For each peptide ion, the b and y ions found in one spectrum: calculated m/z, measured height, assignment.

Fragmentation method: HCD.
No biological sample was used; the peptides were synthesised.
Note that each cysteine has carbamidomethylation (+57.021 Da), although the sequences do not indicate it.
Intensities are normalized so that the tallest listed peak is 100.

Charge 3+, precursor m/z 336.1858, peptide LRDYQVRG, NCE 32
193.113 5 b3^2+
232.140 24 y2
270.192 22 b2
331.209 97 y3
385.219 100 b3
447.233 12 y7^2+
459.267 27 y4
548.283 15 b4
622.331 3 y5
676.341 3 b5

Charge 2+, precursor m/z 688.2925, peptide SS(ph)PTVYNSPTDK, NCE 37
147.113 13 y1
262.140 25 y2
352.090 1 b3
363.187 11 y3
460.240 97 y4
547.272 48 y5
561.277 21 y10^2+
661.315 39 y6
824.378 100 y7
923.447 46 y8
1024.495 77 y9
1121.547 10 y10

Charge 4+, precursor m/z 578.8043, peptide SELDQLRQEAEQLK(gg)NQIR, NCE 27
175.119 7 y1
217.082 45 b2
288.203 4 y2
330.166 3 b3
386.725 4 y5^2+
416.262 2 y3
421.722 1 b7^2+
443.267 6 y6^2+
445.193 1 b4
507.296 2 y7^2+
530.305 18 y4
542.961 4 y12^3+
550.273 4 b9^2+
580.655 3 y13^3+
585.791 2 b10^2+
607.336 3 y9^2+
623.341 7 y14^3+
661.684 33 y15^3+
699.378 100 y16^3+
714.342 2 b12^2+
742.393 7 y17^3+
772.442 17 y5
870.479 2 y13^2+
885.526 8 y6
934.508 2 y14^2+
992.022 3 y15^2+
1013.585 4 y7

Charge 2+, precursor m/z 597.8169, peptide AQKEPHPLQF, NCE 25
166.086 10 y1
200.103 56 b2
294.145 31 y2
328.198 12 b3
346.180 4 b6^2+
451.248 12 b8^2+
457.241 41 b4
498.269 46 y8^2+
504.282 79 y4
515.277 85 b9^2+
554.293 9 b5
562.298 17 y9^2+
641.341 14 y5
691.352 72 b6
738.393 69 y6
788.405 4 b7
867.436 35 y7
901.489 39 b8
995.531 100 y8
1029.548 5 b9

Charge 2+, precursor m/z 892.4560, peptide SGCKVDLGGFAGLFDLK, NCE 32
145.061 4 b2
147.113 37 y1
260.197 95 y2
305.091 96 b3
375.224 34 y3
433.186 43 b4
511.242 3 b10^2+
522.292 49 y4
532.255 100 b5
546.761 3 b11^2+
575.271 10 b12^2+
631.814 2 b13^2+
635.376 12 y5
647.282 59 b6
692.398 39 y6
740.414 24 y14^2+
760.366 46 b7
762.861 3 b15^2+
763.435 28 y7
817.387 12 b8
820.429 11 y15^2+
848.940 4 y16^2+
874.409 8 b9
910.503 12 y8
967.525 25 y9
1021.477 9 b10
1024.546 89 y10
1092.514 14 b11
1137.630 40 y11
1149.536 11 b12
1252.657 81 y12
1262.620 9 b13
1351.726 40 y13
1409.688 3 b14
1479.821 4 y14
1524.715 12 b15

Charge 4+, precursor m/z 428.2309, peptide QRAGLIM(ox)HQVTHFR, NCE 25
175.119 11 y1
230.127 7 y3^2+
263.658 4 b5^2+
280.651 4 y4^2+
308.831 11 y7^3+
320.200 7 b6^2+
322.187 29 y2
357.843 7 y8^3+
393.718 7 b7^2+
394.214 11 y6^2+
395.538 14 y9^3+
413.226 32 b4
417.892 4 b11^3+
459.246 29 y3
462.248 7 b8^2+
462.744 79 y7^2+
526.310 100 b5
536.261 68 y8^2+
560.294 21 y4
575.811 11 b10^2+
592.803 21 y9^2+
626.335 4 b11^2+
639.394 21 b6
659.362 18 y5
786.429 4 b7
787.421 18 y6

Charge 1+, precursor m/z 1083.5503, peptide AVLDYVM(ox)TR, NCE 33
171.113 13 b2
175.119 73 y1
276.167 33 y2
284.197 10 b3
399.224 47 b4
562.287 67 b5
661.356 30 b6
685.334 100 y5

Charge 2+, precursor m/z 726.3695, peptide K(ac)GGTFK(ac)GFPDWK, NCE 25
147.113 13 y1
228.134 16 b2
285.156 12 b3
333.192 46 y2
386.203 9 b4
448.219 5 y3
533.272 10 b5
545.272 100 y4
612.806 1 y10^2+
692.340 11 y5
703.377 21 b6
749.362 55 y6
760.399 7 b7
907.467 35 b8
919.467 26 y7
1004.520 2 b9
1066.536 23 y8
1119.547 26 b10
1167.583 8 y9
1224.605 23 y10
1281.626 19 y11
1305.626 7 b11

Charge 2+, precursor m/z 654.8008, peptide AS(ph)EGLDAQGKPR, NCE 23
175.119 7 y1
272.172 100 y2
400.267 6 y3
457.288 31 y4
471.262 30 y9^2+
535.783 73 y10^2+
585.347 20 y5
619.282 8 y11^2+
653.218 22 b6
656.384 68 y6
771.411 40 y7
852.313 9 b8
884.495 6 y8
941.516 14 y9
1037.430 25 b10

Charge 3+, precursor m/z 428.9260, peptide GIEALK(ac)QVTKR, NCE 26
171.113 18 b2
175.119 5 y1
300.155 3 b3
303.214 2 y2
316.198 3 y5^2+
371.193 1 b4
401.251 23 y6^2+
404.262 9 y3
457.793 30 y7^2+
484.277 2 b5
493.311 45 y8^2+
503.330 8 y4
557.833 100 y9^2+
614.375 2 y10^2+
631.389 17 y5
801.494 9 y6
914.578 3 y7